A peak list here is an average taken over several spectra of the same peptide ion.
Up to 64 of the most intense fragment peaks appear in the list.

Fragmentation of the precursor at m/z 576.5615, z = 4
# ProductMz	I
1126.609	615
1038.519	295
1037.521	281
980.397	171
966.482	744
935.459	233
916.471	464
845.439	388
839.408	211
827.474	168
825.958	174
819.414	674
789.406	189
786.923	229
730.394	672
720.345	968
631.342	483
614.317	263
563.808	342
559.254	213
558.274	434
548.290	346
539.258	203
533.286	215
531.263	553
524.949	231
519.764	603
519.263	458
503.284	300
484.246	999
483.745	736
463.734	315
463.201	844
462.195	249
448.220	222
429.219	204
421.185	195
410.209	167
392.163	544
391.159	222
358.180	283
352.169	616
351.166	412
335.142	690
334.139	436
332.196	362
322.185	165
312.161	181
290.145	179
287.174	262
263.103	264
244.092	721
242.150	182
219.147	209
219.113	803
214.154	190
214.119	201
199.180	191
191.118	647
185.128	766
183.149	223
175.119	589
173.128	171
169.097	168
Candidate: ISEHK[Carboxymethyl]PEAVKPLADVQEQVK, 90%
Modifications: carboxymethylation on K5
Molecular formula: C101H167N27O34
Calculated monoisotopic mass: 2302.2169 Da
Intensity explained: 15%
Protein's organism: Escherichia coli
Residues whose order the peaks leave open: S2-K5, P6-K10, P11-L12, D14-V15, E17-K20
Marked peaks:
ion	m/z
y_4	503.28
y_5 +Q	631.34
y_7 +DV	845.44
y_8 +A	916.47
y_10 +PL	1126.61
y_10^2	563.81
y_15^2	825.96
y_19^4	548.29
y_5-17	614.32
b_3-18	312.16
a_2	173.13

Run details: The biological material was derived from Escherichia coli. Fragmentation method: HCD.